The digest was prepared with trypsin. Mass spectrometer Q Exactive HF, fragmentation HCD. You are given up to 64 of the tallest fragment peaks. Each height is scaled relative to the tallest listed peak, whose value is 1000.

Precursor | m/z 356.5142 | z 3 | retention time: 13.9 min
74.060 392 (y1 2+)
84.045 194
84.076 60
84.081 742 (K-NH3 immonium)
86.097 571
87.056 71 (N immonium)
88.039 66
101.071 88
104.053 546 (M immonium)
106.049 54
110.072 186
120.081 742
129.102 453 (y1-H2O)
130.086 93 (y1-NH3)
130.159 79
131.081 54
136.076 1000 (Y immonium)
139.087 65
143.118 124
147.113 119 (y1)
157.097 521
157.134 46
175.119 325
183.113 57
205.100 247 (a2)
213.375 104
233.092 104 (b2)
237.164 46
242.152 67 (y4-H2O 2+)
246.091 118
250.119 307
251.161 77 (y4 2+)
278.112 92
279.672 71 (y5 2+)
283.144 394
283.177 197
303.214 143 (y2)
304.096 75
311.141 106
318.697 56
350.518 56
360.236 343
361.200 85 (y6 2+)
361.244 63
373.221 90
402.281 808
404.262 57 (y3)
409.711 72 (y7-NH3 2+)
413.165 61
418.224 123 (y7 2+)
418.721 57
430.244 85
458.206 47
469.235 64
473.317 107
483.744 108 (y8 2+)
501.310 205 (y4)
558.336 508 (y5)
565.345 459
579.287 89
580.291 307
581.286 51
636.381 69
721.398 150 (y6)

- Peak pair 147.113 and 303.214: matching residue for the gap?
  The two peaks differ by 156.101; this matches arginine (R), residue mass 156.101.

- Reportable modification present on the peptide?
  Negative.

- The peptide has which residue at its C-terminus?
  Lysine, K.

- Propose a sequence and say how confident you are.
  TMNYGPTRK, 99%

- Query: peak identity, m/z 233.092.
  m/z 233.092 corresponds to b2, i.e. the first 2 residues (TM), charge 1+.

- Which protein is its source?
  Large ribosomal subunit protein uL23 (rplW, A0A223V200, Maribacter cobaltidurans), residues 53 to 61.

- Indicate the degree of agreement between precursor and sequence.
  Expected m/z 356.5149; deviation -2.1 ppm.

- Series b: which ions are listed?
  b2.